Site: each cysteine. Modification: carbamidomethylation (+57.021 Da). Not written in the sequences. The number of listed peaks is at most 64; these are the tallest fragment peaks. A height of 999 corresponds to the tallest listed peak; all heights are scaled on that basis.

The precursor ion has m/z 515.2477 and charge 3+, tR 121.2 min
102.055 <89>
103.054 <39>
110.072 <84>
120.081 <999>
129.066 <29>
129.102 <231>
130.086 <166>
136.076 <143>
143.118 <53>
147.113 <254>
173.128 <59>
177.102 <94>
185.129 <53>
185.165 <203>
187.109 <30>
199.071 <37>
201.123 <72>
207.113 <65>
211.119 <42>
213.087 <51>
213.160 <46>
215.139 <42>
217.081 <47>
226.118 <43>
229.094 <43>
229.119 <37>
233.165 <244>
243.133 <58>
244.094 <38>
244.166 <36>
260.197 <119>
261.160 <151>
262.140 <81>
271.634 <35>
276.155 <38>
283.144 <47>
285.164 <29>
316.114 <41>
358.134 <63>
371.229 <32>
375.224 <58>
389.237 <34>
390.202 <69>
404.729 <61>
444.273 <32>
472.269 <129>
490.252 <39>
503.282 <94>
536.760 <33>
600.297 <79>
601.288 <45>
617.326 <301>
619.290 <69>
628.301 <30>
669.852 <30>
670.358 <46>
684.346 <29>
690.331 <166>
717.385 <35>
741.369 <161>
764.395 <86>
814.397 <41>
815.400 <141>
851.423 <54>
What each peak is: 120.081 is immonium F, 617.326 is y5, 147.113 is y1, 233.165 is a2, 129.102 is y1-H2O, 130.086 is y1-NH3, 261.160 is b2, 260.197 is y2, 503.282 is y4, 102.055 is immonium E, 764.395 is y6, 600.297 is y5-NH3, 390.202 is b3, 358.134 is int(NNE), 243.133 is int(LE), 851.423 is y7, 217.081 is int(ES), 229.094 is int(NN), 215.139 is int(LE-CO), 244.094 is int(NE), 199.071 is int(ES-H2O), 389.237 is y3, 371.229 is y3-H2O
Putative peptide: FLESTDSFNNELK - 99%
Mods: none; Molecular formula: C68H102N16O25; Mass error: +0.7 ppm; Intensity explained: 56%; Bond coverage: 9 of 12; Protein: SWI/SNF-related matrix-associated actin-dependent regulator of chromatin subfamily E member 1 (SMARCE1, Q969G3); Residues: 259-271; Order not fixed by the main ion series: F1-L2, S4-D6

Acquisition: The material is from Homo sapiens. The sample: material: colorectal tissue, microdissected cells (FFPE); clinical group: adenoma. Peptides were produced with trypsin as the protease. Fragment ions were generated by HCD.